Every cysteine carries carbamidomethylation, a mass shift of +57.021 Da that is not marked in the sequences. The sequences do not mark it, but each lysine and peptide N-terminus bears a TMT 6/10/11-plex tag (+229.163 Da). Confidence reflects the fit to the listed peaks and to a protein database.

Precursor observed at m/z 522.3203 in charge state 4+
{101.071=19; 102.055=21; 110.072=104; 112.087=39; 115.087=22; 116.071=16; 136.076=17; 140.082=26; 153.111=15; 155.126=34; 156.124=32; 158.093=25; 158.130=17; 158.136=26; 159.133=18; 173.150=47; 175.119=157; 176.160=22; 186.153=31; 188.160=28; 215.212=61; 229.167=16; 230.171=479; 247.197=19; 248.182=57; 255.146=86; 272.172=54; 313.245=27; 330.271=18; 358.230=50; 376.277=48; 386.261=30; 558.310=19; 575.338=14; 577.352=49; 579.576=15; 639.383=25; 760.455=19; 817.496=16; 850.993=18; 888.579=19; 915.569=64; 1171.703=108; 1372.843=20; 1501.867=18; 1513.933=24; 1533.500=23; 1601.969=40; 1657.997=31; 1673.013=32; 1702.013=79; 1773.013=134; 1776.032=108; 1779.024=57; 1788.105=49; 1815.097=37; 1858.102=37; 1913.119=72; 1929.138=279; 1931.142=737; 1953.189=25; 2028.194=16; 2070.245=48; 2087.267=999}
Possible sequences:
* QAEKPGSKSTIPR | confident, 99%
Modifications: only the fixed ones | Intensity explained: 27% | Bonds covered: 8 of 12 | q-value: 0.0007 | Protein's organism: Homo sapiens | Observed mass: 2085.252 Da | Order not shown by the fragments: P5-K8, S9-T10
Annotated peaks: 175.119 y(1), 272.172 y(2), 1171.703 y(9), 1657.997 y(11), 358.230 b(1), 558.310 b(3), 915.569 b(4), 1513.933 b(8), 1702.013 b(10), 1815.097 b(11), 158.093 y(1)-17, 255.146 y(2)-17, 577.352 y(9)-18^2, 101.071 Imm-Q, 102.055 Imm-E, 112.087 Imm-R-17, 230.171 whole tag

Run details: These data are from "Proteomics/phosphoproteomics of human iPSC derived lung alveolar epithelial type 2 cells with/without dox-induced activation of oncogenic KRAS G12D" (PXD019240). Sample origin: Homo sapiens. The sample: strain: iPSC line with NKX2-1 GFP and SFTPC tdTomato reporters; material: iPSC-derived alveolar epithelial type 2 cells; genotype: doxycycline-inducible KRAS G12D in AAVS1; extract: whole proteome; tmt mix: doxycycline vs vehicle. The protein sample was treated with trypsin for digestion. Instrument = Q Exactive HF-X. Fragment peaks have been charge-reduced to 1+ wherever their charge could be determined.